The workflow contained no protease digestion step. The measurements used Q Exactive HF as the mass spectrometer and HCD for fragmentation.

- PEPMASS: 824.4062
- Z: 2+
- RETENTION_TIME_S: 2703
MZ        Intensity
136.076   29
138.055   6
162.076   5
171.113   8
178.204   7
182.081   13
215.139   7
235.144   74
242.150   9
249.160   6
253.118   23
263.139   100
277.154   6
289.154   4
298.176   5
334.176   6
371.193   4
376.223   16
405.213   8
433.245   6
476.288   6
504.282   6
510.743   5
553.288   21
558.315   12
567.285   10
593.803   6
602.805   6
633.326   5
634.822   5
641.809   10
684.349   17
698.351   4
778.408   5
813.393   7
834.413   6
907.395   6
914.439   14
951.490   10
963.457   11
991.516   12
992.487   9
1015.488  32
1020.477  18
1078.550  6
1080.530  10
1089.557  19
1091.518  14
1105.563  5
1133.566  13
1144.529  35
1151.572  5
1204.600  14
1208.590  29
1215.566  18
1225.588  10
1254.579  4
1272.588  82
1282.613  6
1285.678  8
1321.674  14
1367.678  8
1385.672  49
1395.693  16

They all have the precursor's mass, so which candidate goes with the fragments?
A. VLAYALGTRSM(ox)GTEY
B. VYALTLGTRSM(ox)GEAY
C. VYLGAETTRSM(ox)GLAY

C: VYLGAETTRSM(ox)GLAY.

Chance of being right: 0.99
Fragment matches: immonium Y (136.076), int(LG) (171.113), y1 (182.081), a2 (235.144), int(LGA) (242.150), int(YL-CO) (249.160), y2 (253.118), b2 (263.139), int(YL) (277.154), int(YLG) (334.176), int(LGAE) (371.193), b3 (376.223), y4-H2O (405.213), b4 (433.245), a5 (476.288), b5 (504.282), b6 (633.326), b12²⁺ (641.809), b13²⁺ (698.351), y7 (813.393), y8 (914.439), y9-CH4SO (951.490), b9 (991.516), y9 (1015.488), b10 (1078.550), y10-CH4SO (1080.530), y10 (1144.529), y11-CH4SO (1151.572), y12-CH4SO (1208.590), y11 (1215.566), b11 (1225.588), y12-H2O (1254.579), y12 (1272.588), b12 (1282.613), y13-CH4SO (1321.674), y13 (1385.672), b13 (1395.693)